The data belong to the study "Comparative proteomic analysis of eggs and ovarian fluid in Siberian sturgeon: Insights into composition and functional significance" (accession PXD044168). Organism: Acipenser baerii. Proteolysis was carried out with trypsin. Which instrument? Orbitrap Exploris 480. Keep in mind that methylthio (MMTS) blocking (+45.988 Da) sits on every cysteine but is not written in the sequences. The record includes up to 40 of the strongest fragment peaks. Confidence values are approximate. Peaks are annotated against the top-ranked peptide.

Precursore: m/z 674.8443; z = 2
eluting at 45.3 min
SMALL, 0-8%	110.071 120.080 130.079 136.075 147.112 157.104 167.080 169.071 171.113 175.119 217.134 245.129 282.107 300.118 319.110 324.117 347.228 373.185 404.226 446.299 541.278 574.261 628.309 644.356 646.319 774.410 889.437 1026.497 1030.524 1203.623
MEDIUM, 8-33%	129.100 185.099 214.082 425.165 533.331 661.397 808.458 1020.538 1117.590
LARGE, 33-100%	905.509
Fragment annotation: 147.112 y1, 347.228 y3, 446.299 y4, 533.331 y5, 661.397 y6, 808.458 y7, 905.509 y8, 1020.538 y9, 1117.590 y10, 644.356 y6-NH3, 214.082 b3-H2O, 217.134 int. PF-CO, 245.129 int. PF, 282.107 int. SPD-H2O, 300.118 int. SPD, 373.185 int. PFQ, 646.319 int. PFQSVS, 120.080 imm. F
Plausible peptides:
1. GSSPDPFQSVSIK [90%]
Chemical formula: C59H93N15O21
Intensity explained: 70%
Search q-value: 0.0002
Order not fixed by the main ion series: G1-S3, S11-I12